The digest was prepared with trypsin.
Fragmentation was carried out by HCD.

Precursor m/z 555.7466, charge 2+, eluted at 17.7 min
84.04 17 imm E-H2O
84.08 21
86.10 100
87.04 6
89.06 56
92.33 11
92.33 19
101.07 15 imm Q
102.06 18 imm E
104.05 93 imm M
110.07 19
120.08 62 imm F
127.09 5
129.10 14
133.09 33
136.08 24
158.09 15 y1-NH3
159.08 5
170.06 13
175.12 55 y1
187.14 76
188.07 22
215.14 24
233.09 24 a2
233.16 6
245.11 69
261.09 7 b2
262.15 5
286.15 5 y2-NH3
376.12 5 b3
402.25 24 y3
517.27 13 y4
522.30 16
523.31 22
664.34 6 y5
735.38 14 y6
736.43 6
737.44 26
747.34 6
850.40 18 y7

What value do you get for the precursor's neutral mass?
1109.479 Da, found by subtracting 1.00728 from the m/z and multiplying the difference by 2.

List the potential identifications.
MEDAFDVQR
Confidence: almost certain, 99%

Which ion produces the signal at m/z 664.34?
m/z 664.34 is due to y5, that is, the last 5 residues (FDVQR), charge 1+.

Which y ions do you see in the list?
y1, y3, y4, y5, y6 and y7.

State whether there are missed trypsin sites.
None were missed.

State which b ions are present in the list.
b2 and b3.